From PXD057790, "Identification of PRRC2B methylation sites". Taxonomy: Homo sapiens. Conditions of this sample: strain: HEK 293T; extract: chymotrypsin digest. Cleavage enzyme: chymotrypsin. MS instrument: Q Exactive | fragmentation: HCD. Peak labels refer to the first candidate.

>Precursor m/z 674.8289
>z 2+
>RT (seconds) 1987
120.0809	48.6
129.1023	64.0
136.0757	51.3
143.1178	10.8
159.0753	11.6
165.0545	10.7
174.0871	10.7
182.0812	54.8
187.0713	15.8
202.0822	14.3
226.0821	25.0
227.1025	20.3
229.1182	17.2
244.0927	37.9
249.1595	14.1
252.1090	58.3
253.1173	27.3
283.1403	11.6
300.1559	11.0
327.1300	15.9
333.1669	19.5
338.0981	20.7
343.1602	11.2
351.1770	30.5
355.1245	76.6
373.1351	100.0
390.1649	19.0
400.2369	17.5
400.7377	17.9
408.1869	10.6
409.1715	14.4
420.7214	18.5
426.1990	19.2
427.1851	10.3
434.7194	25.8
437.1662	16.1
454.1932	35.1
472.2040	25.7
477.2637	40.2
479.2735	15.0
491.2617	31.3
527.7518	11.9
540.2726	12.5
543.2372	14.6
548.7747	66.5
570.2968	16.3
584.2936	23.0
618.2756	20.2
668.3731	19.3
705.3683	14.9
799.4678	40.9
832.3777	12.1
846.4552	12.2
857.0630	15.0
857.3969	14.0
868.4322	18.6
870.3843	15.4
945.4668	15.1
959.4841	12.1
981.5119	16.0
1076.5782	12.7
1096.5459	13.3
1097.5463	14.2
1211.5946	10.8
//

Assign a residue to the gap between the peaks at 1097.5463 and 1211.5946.
Subtraction gives 114.0483, which matches the residue mass of asparagine (N) (114.0429).

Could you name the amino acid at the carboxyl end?
The residue is tyrosine (Y).

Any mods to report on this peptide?
No, none.

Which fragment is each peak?
182.0812 (y1 +Y); 253.1173 (y2 +A); 870.3843 (y7); 1097.5463 (y9 +VK); 1211.5946 (y10 +N); 252.1090 (b2 +HN); 351.1770 (b3 +V); 479.2735 (b4 +K); 705.3683 (b6 +PE); 868.4322 (b7 +Y); 434.7194 (b7^2+); 981.5119 (b8 +L); 491.2617 (b8^2+); 1096.5459 (b9 +D); 548.7747 (b9^2+); 584.2936 (b10^2+ +A); 540.2726 (y9-18^2+); 333.1669 (b3-18); 300.1559 (internal LDA); 390.1649 (internal PEY); 618.2756 (internal PEYLD); 136.0757 (imm Y)

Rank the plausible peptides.
- HNVKPEYLDAY (confidence 0.99)

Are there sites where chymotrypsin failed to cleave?
The chain stayed uncut after Y7 and L8, which makes 2.

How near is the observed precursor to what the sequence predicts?
The mass error is -2.0 ppm, as the calculated m/z is 674.8302.

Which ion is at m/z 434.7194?
The peak at m/z 434.7194 is the ion b7^2+, which here means the first 7 residues (HNVKPEY), charge 2+.

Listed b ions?
b2, b3, b4, b6, b7, b8, b9 and b10.